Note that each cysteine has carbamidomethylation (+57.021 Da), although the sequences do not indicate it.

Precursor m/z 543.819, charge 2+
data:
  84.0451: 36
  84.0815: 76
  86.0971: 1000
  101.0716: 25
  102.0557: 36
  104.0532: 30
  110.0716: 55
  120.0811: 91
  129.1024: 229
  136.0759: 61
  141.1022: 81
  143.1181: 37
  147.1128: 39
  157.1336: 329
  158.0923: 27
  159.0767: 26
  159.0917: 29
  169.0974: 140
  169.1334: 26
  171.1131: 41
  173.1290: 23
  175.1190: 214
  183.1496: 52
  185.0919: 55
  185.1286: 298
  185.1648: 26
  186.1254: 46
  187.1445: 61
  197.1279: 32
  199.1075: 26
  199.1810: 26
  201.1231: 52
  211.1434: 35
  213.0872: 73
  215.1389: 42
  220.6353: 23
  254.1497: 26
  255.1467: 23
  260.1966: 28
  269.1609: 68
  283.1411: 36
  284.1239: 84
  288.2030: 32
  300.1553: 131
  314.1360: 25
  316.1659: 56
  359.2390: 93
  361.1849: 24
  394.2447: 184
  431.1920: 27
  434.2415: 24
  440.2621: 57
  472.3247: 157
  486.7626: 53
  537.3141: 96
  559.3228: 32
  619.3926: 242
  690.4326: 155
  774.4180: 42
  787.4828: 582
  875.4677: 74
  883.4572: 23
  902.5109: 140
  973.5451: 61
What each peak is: {"y1": 175.12, "y2": 288.20, "y3": 359.24, "y4": 472.32, "y5": 619.39, "y6": 690.43, "y7": 787.48, "y7^2": 394.24, "y8": 902.51, "y9": 973.55, "b2": 185.13, "b3": 300.16, "y1-17": 158.09, "a2": 157.13, "int. PA-28": 141.10, "int. PA": 169.10, "int. DP-28": 185.09, "int. DP": 213.09, "int. ADP": 284.12, "int. PAF": 316.17, "int. DPAF": 431.19, "immonium L/I": 86.10, "immonium F": 120.08}
Best match: LADPAFIALR
Match confidence: 99%
Mods: none | Calculated monoisotopic mass: 1085.6233 Da | Cleavages seen: 9 of 9 | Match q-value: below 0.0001 | Species: Frankia alni | Neutral mass: 1085.623 Da

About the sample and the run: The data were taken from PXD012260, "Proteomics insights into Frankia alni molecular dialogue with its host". Material from Frankia alni ACN14a was analysed. The sample: strain: ACN14a. Proteolysis: trypsin. Data were collected on Q Exactive.